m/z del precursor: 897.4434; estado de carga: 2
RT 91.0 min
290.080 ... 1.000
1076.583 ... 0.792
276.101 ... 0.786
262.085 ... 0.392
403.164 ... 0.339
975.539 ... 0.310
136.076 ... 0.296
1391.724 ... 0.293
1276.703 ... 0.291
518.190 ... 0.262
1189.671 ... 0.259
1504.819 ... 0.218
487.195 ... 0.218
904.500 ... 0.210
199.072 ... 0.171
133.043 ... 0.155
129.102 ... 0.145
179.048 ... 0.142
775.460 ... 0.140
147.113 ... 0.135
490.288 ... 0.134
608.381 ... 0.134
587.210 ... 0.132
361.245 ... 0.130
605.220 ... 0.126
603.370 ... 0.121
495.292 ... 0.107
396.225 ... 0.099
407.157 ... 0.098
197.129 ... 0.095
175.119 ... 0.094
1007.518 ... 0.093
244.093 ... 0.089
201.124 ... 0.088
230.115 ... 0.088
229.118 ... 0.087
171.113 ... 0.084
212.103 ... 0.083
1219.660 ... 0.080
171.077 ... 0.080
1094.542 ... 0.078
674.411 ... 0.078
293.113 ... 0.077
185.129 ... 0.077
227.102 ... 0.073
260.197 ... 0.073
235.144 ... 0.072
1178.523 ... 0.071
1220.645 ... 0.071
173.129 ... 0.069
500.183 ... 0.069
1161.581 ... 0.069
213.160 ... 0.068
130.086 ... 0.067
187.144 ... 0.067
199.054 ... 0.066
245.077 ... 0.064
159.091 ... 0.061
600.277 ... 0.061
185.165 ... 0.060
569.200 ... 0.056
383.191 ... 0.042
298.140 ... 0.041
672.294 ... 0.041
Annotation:
m/z 147.113: y1
m/z 260.197: y2
m/z 361.245: y3
m/z 490.288: y4
m/z 603.370: y5
m/z 674.411: y6
m/z 775.460: y7
m/z 904.500: y8
m/z 975.539: y9
m/z 1076.583: y10
m/z 1189.671: y11
m/z 1276.703: y12
m/z 1391.724: y13
m/z 1504.819: y14
m/z 290.080: b2
m/z 403.164: b3
m/z 518.190: b4
m/z 605.220: b5
m/z 129.102: y1-H2O
m/z 130.086: y1-NH3
m/z 500.183: b4-H2O
m/z 587.210: b5-H2O
m/z 133.043: a1
m/z 262.085: a2
m/z 173.129: internal-SI-CO
m/z 185.129: internal-AL
m/z 201.124: internal-SI
m/z 229.118: internal-LD
Interpretation: C[Carbamidomethyl]ELDSITAETALETLK
Assignment confidence: 99%
Mods: carbamidomethylation on C1
Formula: C75H128N18O30S
Intensity explained: 61%
Cleavages seen: 14 of 15
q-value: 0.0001
Protein match: Coiled-coil protein (GL50803_0016039, A0A644F389)
Position in protein: 419-434
Neutral mass: 1792.872 Da
Residues the ladder does not order: C1-E2

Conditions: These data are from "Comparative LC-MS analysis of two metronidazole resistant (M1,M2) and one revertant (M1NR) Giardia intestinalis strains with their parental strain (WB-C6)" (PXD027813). This sample is of Giardia lamblia ATCC 50803 origin. Enzyme used for proteolysis: trypsin. For these measurements the instrument was Q Exactive Plus and fragmentation was done by HCD.